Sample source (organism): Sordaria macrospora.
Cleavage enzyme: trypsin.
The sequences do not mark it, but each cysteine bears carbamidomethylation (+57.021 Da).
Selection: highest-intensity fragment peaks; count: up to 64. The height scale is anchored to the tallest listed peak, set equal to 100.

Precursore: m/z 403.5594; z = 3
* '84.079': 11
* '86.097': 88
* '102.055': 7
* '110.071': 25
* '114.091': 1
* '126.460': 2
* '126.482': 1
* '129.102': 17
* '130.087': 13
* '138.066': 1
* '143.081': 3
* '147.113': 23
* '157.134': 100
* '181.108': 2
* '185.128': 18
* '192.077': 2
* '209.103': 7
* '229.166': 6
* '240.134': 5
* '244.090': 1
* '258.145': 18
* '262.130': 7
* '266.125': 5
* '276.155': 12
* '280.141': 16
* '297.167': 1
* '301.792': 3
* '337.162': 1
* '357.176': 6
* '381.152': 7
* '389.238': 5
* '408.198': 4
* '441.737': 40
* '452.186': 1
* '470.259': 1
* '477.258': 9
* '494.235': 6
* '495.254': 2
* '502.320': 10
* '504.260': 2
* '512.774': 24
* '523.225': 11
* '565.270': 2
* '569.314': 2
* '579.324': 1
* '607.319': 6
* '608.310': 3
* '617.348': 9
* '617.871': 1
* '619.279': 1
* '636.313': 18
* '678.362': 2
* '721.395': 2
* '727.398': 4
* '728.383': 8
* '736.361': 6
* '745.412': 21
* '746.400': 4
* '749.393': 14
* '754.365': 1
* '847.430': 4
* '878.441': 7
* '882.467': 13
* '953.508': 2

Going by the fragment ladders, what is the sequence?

Precursor m/z 403.5594 at 3+ works out to 1207.656 Da neutral mass.

Beginning at water plus a proton (19.018), read the y ions from the C-terminus:
y1 147.113: +128.095 = K
y2 276.155: +129.042 = E
y3 389.238: +113.083 = L/I
y4 502.320: +113.082 = L/I
y5 617.348: +115.028 = D
y6 745.412: +128.064 = Q
y7 882.467: +137.055 = H
y8 953.508: +71.041 = A
Last y ion to whole peptide (MH+): 255.16 = a gap that could be R + V

Putting the steps together: <gap 255.16>AHQDLLEK. This is not a full sequence. Each L may be isoleucine.

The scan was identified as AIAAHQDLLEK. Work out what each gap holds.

AIA accounts for the 255.16 gap (calc. 255.158).
The peptide's calculated mass is 1207.656 Da.

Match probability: 0.99
Interpreted peaks: {"84.079": "immonium K-NH3", "86.097": "immonium L/I", "102.055": "immonium E", "110.071": "immonium H", "129.102": "y1-H2O+", "130.087": "y1-NH3+", "143.081": "int. AA", "147.113": "y1+", "157.134": "a2+", "181.108": "int. AH-CO", "185.128": "b2+", "209.103": "int. AH", "258.145": "y2-H2O+", "266.125": "int. HQ", "276.155": "y2+", "280.141": "int. AAH", "337.162": "int. AHQ", "357.176": "int. QDL", "381.152": "int. HQD", "389.238": "y3+", "408.198": "int. AAHQ", "441.737": "y7++", "452.186": "int. AHQD", "470.259": "int. QDLL", "477.258": "y8++", "494.235": "int. HQDL", "502.320": "y4+", "504.260": "y9-NH3++", "512.774": "y9++", "569.314": "y10++", "617.348": "y5+", "727.398": "y6-H2O+", "728.383": "y6-NH3+", "745.412": "y6+", "882.467": "y7+", "953.508": "y8+"}